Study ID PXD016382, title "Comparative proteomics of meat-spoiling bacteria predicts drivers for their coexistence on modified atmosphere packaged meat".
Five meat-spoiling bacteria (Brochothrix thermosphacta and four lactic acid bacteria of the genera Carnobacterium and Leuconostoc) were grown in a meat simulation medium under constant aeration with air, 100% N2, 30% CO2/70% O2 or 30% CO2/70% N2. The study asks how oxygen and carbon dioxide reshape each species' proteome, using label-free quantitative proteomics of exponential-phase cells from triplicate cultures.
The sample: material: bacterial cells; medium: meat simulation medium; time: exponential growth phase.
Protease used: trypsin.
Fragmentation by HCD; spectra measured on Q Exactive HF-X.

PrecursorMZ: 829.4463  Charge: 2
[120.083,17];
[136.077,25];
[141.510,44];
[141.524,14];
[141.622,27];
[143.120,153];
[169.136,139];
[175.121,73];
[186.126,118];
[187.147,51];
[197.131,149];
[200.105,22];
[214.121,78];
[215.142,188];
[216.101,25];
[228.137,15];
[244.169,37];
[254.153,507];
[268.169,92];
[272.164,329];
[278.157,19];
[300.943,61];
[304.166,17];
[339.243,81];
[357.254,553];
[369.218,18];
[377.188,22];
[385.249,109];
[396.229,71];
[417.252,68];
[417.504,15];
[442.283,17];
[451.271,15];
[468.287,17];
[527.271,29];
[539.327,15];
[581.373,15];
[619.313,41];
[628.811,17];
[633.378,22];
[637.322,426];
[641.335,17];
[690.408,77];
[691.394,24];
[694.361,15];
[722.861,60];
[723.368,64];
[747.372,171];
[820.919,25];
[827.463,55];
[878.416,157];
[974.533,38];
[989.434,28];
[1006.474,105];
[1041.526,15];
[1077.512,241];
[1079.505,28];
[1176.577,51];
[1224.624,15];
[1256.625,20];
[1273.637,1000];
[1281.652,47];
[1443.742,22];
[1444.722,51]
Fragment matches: y1 at 175.121, y2 at 304.166, y3 at 417.252, y5 at 619.313, y7 at 747.372, y8 at 878.416, y9 at 1006.474, y10 at 1077.512, y11 at 1176.577, y12 at 1273.637, y12++ at 637.322, y14 at 1443.742, b2 at 215.142, b3 at 272.164, b4 at 385.249, b6 at 581.373, y12-NH3++ at 628.811, b2-H2O at 197.131, b3-H2O at 254.153, a2 at 187.147, a3 at 244.169, a4 at 357.254, internal AQ at 200.105, internal GAS at 216.101, internal GIP at 268.169, internal TGIP at 369.218, internal PVAQ at 396.229, internal PVAQM at 527.271
Matches:
- LTGIPVAQMGASDIER	very high, 99%
PTMs: none | Formula: C70H120N20O24S | Share of listed intensity explained: 75% | Bond coverage: 12 of 15 | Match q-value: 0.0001
Apparently also in the isolation window: NVYGSYFHGPIFTR (2+, m/z 829.42): b2 at 214.121, b3 at 377.188, y5 at 633.378, y7 at 827.463, y8 at 974.533, y10 at 1224.624, y11 at 1281.652, y12 at 1444.722